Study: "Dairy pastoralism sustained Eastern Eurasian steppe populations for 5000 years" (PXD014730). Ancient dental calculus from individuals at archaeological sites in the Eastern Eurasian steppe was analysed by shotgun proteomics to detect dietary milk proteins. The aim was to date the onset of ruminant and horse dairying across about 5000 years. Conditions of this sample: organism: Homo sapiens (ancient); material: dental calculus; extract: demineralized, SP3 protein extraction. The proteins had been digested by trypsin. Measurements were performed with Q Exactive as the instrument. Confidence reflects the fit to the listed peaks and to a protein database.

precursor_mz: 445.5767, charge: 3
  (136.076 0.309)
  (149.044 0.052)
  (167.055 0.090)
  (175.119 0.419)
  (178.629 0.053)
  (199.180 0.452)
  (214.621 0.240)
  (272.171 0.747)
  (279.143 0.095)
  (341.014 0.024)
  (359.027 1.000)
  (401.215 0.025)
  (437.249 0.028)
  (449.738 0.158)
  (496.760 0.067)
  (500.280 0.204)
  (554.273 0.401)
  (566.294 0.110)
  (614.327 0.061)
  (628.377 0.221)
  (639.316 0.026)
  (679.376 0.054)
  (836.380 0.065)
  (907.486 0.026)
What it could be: {"RRDEVIEYVR": 0.99}
PTMs: none
Precursor error: -1.5 ppm
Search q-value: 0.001
Stretches of unproven order: R1-D3, Y8-V9
Ions assigned:
mz,ion
175.119,y1
136.076,imm. Y
214.621,b3(2+)
449.738,b7(2+)
566.294,y4
279.143,b4(2+)
679.376,y5
437.249,y3
907.486,y7
639.316,b5-17